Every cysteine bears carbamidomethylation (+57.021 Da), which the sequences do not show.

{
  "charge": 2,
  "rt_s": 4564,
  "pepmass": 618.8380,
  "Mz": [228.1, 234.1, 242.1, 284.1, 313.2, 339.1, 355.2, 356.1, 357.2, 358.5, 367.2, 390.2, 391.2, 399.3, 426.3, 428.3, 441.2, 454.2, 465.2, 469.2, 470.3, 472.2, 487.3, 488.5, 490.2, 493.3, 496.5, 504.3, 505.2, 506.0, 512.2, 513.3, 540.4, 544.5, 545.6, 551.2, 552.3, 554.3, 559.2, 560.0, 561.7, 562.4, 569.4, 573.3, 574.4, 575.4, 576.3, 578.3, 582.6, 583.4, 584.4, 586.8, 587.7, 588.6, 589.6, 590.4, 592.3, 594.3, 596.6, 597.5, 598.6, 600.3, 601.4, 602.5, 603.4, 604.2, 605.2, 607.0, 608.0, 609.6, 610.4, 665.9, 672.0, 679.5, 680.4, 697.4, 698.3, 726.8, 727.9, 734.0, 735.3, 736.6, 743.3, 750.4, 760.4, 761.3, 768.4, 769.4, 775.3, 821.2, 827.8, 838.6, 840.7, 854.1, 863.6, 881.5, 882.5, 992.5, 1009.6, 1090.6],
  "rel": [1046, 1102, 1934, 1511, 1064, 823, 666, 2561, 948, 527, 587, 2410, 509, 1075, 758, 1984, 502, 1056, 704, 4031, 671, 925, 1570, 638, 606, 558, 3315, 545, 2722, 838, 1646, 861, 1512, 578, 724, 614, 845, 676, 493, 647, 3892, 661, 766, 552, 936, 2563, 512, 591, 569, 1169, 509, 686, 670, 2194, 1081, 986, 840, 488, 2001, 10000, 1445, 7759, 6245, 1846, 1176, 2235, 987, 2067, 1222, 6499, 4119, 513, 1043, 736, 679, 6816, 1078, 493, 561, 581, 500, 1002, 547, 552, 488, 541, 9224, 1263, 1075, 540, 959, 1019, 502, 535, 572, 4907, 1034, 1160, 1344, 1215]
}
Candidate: (carb)-AIQLAGQIDHK (probable, 85%); anything else (outside chance, 15%)
Formula: C53H89N17O17; Calculated mass: 1235.6622 Da; Precursor mass error: -0.6 ppm; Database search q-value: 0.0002; Protein: Uncharacterized protein YaaN (yaaN, P37535); Organism: Bacillus subtilis; Neutral mass: 1235.661 Da
Assigned peaks: b2 228.1, y2 284.1, b3-NH3 339.1, b3 356.1, y3 399.3, b4 469.2, b4 iso1 470.3, y9^2 505.2, y4 512.2, b5 540.4, y10^2 561.7, b6 597.5, b6 iso1 598.6, precursor-H2O^2 609.6, y6 697.4, y6 iso1 698.3, y7-H2O 750.4, y7 768.4, y7 iso1 769.4, b8 838.6, y8 881.5, y8 iso1 882.5, y9-NH3 992.5, y9 1009.6, b10 1090.6

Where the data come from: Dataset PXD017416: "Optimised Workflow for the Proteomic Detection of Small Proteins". The analysed material came from Bacillus subtilis subsp. subtilis str. 168. Recorded for this sample: strain: 168 trp+; material: cells; extract: Lys-C digest; method: LTQ Orbitrap Elite, CID. Fragment ions were generated by CID. Low-resolution MS/MS; allow 0.5 m/z on fragment masses.